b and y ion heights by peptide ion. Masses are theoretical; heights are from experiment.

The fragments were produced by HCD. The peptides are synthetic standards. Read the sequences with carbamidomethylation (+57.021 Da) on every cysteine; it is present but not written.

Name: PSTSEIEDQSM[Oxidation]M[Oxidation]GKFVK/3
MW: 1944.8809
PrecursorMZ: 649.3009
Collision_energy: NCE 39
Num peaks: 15
147.113 999 y_1
185.092 500 b_2
197.128 154 y_3²⁺
246.181 237 y_2
286.140 132 b_3
373.172 322 b_4
393.250 351 y_3
502.214 569 b_5
578.366 214 y_5
615.298 248 b_6
666.302 70 y_11²⁺
725.401 120 y_6
859.368 121 b_8
959.469 124 y_8
1444.681 75 y_12

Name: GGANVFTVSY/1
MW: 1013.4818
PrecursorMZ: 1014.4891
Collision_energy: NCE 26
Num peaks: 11
186.087 35 b_3
269.113 97 y_2
300.130 132 b_4
368.182 123 y_3
399.199 695 b_5
546.267 578 b_6
616.298 334 y_5
647.315 586 b_7
715.366 29 y_6
746.383 999 b_8
833.415 308 b_9

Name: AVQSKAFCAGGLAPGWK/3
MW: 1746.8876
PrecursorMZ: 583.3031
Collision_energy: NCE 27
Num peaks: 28
147.113 208 y_1
171.113 474 b_2
299.171 141 b_3
333.192 40 y_2
390.214 40 y_3
393.219 51 y_8²⁺
428.737 39 y_9²⁺
446.721 60 b_8²⁺
487.266 793 y_4
508.753 76 y_10²⁺
510.750 54 b_10²⁺
539.261 39 b_11²⁺
558.303 323 y_5
585.336 51 b_6
671.388 85 y_6
681.853 140 y_13²⁺
725.369 464 y_14²⁺
728.409 279 y_7
732.404 52 b_7
785.430 586 y_8
789.398 999 y_15²⁺
856.468 312 y_9
892.435 81 b_8
963.472 39 b_9
1016.498 49 y_10
1077.515 52 b_11
1163.567 58 y_11
1234.604 39 y_12

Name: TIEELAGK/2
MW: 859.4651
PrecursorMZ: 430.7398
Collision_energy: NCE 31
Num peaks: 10
147.113 97 y_1
204.134 204 y_2
215.139 218 b_2
275.171 264 y_3
344.182 7 b_3
380.216 25 y_7²⁺
388.255 179 y_4
517.298 143 y_5
646.341 999 y_6
759.425 73 y_7

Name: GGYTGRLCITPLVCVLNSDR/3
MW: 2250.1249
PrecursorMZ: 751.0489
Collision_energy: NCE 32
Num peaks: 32
175.119 176 y_1
278.114 24 b_3
290.146 52 y_2
377.178 108 y_3
379.161 21 b_4
432.206 52 y_7²⁺
433.203 60 b_8²⁺
491.221 322 y_4
540.269 184 b_10²⁺
586.808 329 y_10²⁺
588.795 197 b_11²⁺
592.284 52 b_6
604.305 509 y_5
637.332 29 y_11²⁺
645.337 102 b_12²⁺
694.871 57 b_13²⁺
703.373 366 y_6
705.368 71 b_7
774.887 60 b_14²⁺
863.404 999 y_7
865.398 275 b_8
936.993 58 y_16²⁺
937.984 54 b_17²⁺
962.472 520 y_8
978.483 173 b_9
987.517 57 y_17²⁺
1075.556 153 y_9
1079.530 490 b_10
1172.609 655 y_10
1273.657 63 y_11
1289.667 126 b_12
1388.735 63 b_13

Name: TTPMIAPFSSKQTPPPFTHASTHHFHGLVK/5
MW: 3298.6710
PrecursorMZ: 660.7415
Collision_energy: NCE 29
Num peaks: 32
147.113 211 y_1
203.103 599 b_2
246.181 70 y_2
350.711 39 y_6²⁺
416.287 77 y_4
419.240 278 y_7²⁺
457.574 148 y_12³⁺
491.257 95 y_13³⁺
544.280 113 b_5
553.346 116 y_5
572.630 76 y_15³⁺
604.981 226 y_16³⁺
617.328 417 y_11²⁺
637.332 999 y_17³⁺
645.332 168 b_12²⁺
671.015 65 y_18³⁺
685.857 234 y_12²⁺
700.414 135 y_6
736.381 252 y_13²⁺
744.382 78 b_14²⁺
756.399 71 y_20³⁺
809.916 101 y_14²⁺
814.421 204 y_22³⁺
858.442 520 y_15²⁺
859.438 284 b_8
863.443 120 y_23³⁺
895.794 448 y_24³⁺
906.968 493 y_16²⁺
919.473 310 y_25³⁺
955.495 577 y_17²⁺
957.168 123 y_26³⁺
1006.018 150 y_18²⁺

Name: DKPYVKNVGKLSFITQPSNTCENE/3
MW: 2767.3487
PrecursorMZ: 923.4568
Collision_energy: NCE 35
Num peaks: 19
148.060 823 y_1
244.129 930 b_2
262.103 999 y_2
341.182 109 b_3
504.245 167 b_4
551.177 278 y_4
565.322 134 b_10²⁺
603.314 464 b_5
621.864 170 b_11²⁺
665.380 178 b_12²⁺
731.409 309 b_6
738.914 313 b_13²⁺
795.456 229 b_14²⁺
845.980 221 b_15²⁺
910.009 769 b_16²⁺
944.520 298 b_8
950.352 888 y_8
1002.052 160 b_18²⁺
1242.720 127 b_11

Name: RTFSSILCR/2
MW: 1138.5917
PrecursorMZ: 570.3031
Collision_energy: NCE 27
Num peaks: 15
175.119 999 y_1
258.156 75 b_2
403.232 53 b_7²⁺
448.234 91 y_3
483.247 105 b_8²⁺
492.253 58 y_8²⁺
492.257 58 b_4
579.289 152 b_5
648.350 77 y_5
692.373 422 b_6
735.382 124 y_6
805.457 671 b_7
882.450 191 y_7
965.487 442 b_8
983.498 590 y_8

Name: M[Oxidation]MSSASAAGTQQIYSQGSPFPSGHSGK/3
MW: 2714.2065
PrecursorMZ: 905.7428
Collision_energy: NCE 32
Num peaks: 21
147.113 25 y_1
204.134 74 y_2
279.083 386 b_2
291.166 113 y_3
366.115 134 b_3
428.225 88 y_4
485.247 110 y_5
572.279 51 y_6
669.331 999 y_7
682.253 51 b_7
816.400 123 y_8
911.360 61 b_10
913.453 661 y_9
1000.485 149 y_10
1017.487 62 y_20²⁺
1057.506 433 y_11
1185.565 45 y_12
1272.597 383 y_13
1280.561 51 b_13
1435.660 451 y_14
1548.744 57 y_15

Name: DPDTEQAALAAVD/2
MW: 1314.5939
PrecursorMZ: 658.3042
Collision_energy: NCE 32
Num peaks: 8
134.045 278 y_1
233.113 369 y_2
304.150 70 y_3
757.300 195 b_7
828.337 999 b_8
941.421 711 b_9
1012.458 433 b_10
1083.495 234 b_11

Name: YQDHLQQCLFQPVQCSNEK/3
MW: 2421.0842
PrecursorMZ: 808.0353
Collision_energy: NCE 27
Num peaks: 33
147.113 13 y_1
292.129 20 b_2
329.153 8 b_5²⁺
383.163 14 y_6²⁺
390.198 12 y_3
432.698 8 y_7²⁺
457.212 41 b_7²⁺
477.230 36 y_4
481.224 309 y_8²⁺
537.227 213 b_8²⁺
544.215 13 b_4
545.253 31 y_9²⁺
593.769 170 b_9²⁺
618.788 7 y_10²⁺
637.261 93 y_5
657.299 36 b_5
667.303 88 b_10²⁺
731.333 51 b_11²⁺
765.320 147 y_6
779.859 11 b_12²⁺
785.358 80 b_6
819.374 13 y_13²⁺
829.393 6 b_13²⁺
864.388 53 y_7
913.416 97 b_7
961.441 999 y_8
1073.447 174 b_8
1089.499 98 y_9
1186.531 156 b_9
1236.568 91 y_10
1333.599 102 b_10
1349.652 11 y_11
1461.658 85 b_11

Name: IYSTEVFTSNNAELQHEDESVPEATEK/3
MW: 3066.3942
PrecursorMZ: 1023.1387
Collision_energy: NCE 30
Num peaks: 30
147.113 33 y_1
276.155 72 y_2
277.155 318 b_2
364.187 100 b_3
377.203 143 y_3
448.240 146 y_4
577.283 55 y_5
594.277 112 b_5
674.336 999 y_6
685.807 81 y_12²⁺
773.404 86 y_7
806.378 72 y_14²⁺
840.414 34 b_7
860.436 125 y_8
906.418 50 y_16²⁺
963.440 119 y_17²⁺
989.479 103 y_9
1020.461 159 y_18²⁺
1063.977 245 y_19²⁺
1104.505 92 y_10
1114.501 382 y_20²⁺
1188.035 594 y_21²⁺
1233.548 108 y_11
1237.570 230 y_22²⁺
1302.091 70 y_23²⁺
1352.615 106 y_24²⁺
1370.607 185 y_12
1396.131 158 y_25²⁺
1396.630 269 b_25²⁺
1611.750 67 y_14

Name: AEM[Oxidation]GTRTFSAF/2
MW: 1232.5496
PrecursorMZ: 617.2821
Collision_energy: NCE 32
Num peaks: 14
166.086 999 y_1
201.087 255 b_2
237.123 285 y_2
324.155 47 y_3
348.122 109 b_3
517.242 51 y_9²⁺
534.743 57 b_10²⁺
728.373 111 y_6
763.340 58 b_7
886.442 738 y_8
910.409 121 b_8
997.441 223 b_9
1033.477 255 y_9
1068.478 192 b_10